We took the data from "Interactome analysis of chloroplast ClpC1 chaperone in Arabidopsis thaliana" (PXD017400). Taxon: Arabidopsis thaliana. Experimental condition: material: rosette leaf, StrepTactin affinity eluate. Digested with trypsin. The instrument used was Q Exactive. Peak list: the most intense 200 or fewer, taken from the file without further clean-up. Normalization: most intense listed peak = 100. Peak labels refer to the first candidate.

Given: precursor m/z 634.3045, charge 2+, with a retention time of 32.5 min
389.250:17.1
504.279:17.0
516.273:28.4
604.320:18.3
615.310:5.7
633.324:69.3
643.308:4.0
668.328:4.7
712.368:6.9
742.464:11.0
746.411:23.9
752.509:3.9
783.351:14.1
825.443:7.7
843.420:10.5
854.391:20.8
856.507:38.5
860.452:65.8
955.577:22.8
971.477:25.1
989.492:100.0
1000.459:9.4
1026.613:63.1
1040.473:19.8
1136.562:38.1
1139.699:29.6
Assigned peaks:
ion	m/z
y3 +ITR	389.250
y4 +D	504.279
y6 +IE	746.411
y7 +N	860.452
y8 +E	989.492
y9 +F	1136.562
y5-H2O	615.310
y7-NH3	843.420
y8-H2O	971.477
Rank 1: MFENIEDITR, 0.99
Mods: none
Elemental formula: C54H86N14O19S
Backbone bonds with an ion: 6 of 9
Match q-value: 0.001
Source protein: 11-beta-hydroxysteroid dehydrogenase 1A (HSD1, P0DKC5)
Position in protein: 140-149
Taxon: Arabidopsis thaliana
Order taken from the database: I5-E6, I8-R10